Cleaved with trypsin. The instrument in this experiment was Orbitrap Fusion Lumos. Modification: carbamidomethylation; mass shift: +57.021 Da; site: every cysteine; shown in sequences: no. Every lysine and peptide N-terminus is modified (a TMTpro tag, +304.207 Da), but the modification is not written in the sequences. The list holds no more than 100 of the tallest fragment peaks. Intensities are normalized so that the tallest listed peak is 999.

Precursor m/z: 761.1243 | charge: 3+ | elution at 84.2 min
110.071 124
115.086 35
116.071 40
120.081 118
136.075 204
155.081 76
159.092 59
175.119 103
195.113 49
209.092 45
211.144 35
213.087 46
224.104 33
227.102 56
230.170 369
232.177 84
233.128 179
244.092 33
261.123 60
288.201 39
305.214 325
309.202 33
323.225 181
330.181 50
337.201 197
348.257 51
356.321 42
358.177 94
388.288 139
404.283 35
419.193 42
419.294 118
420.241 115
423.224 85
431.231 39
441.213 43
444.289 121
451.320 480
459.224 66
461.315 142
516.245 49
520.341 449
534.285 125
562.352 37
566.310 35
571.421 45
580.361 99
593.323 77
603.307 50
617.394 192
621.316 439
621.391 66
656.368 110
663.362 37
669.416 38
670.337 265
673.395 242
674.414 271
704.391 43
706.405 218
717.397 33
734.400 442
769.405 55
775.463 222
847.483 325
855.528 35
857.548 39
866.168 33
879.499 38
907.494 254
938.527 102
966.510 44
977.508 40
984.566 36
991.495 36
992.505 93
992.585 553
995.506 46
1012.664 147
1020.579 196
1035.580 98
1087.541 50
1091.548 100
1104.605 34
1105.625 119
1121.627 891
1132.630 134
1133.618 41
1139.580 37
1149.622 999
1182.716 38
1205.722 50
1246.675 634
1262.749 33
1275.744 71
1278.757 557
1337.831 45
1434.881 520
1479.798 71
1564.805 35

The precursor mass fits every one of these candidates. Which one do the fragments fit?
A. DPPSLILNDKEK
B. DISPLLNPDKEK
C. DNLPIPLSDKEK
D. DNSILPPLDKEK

Answer: D
Match counts for b and y ions: 4 for A, 5 for B, 5 for C and 11 for D.

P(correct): 99%
Assigned peaks: {"tag ion": 305.21, "b1": 420.24, "internal PPLD": 423.22, "y1": 451.32, "b2": 534.29, "y2-H2O": 562.35, "y2": 580.36, "a3": 593.32, "b3-H2O": 603.31, "b3": 621.32, "y6^2": 669.42, "a4": 706.41, "b4": 734.40, "b5": 847.48, "internal PPLDK": 855.53, "internal PPLDKE": 984.57, "y3": 1012.66, "y6": 1337.83, "y7": 1434.88}